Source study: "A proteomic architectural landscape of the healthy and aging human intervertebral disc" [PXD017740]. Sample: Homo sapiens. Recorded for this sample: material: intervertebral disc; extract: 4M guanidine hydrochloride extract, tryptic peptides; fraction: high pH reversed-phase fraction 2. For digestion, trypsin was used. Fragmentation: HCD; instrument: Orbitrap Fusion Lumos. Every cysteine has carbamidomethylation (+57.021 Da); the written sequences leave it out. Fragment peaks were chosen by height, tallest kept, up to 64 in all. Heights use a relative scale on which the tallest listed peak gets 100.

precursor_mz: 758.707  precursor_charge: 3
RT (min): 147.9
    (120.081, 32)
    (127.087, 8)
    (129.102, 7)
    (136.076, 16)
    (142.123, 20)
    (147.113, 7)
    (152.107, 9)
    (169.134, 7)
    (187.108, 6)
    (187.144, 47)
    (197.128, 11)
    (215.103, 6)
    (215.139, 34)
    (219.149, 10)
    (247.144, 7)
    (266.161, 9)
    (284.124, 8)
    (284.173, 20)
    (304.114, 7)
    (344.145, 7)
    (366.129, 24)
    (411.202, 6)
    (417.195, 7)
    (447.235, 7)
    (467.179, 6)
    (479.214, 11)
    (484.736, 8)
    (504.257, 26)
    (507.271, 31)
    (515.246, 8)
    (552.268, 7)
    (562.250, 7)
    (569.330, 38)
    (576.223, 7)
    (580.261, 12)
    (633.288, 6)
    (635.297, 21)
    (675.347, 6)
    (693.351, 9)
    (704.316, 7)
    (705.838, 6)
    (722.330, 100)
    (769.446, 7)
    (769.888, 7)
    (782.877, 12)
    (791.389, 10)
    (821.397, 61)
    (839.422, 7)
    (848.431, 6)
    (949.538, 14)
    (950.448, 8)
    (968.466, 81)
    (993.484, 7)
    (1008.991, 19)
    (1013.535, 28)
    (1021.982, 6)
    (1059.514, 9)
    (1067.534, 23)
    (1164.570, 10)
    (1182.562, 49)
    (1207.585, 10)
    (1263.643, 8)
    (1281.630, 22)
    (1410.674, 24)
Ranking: no confident match